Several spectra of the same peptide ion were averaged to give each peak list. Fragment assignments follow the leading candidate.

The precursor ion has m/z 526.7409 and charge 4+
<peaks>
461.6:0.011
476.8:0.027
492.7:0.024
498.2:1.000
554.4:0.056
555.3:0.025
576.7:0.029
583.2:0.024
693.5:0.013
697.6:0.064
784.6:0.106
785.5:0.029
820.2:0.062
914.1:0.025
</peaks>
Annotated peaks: b(10)-H3PO4++ (476.8), y(4)+ (554.4), y(4)+ iso1 (555.3), y(11)++ (697.6), y(13)++ (784.6), y(14)++ (820.2), b(16)++ (914.1)
Plausible peptides: {"KGS(+79.97)IASSSHDKENEYIMK": "35%", "KGSIAS(+79.97)SSHDKENEYIMK": "20%", "KGSIASS(+79.97)SHDKENEYIMK": "15%", "KGSIASSS(+79.97)HDKENEYIMK": "15%"}
The fragments leave the site open.

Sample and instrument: The origin of the sample is Plasmodium falciparum. Fragmented by CID. Fragments were measured at unit resolution, so match them within 0.5 m/z.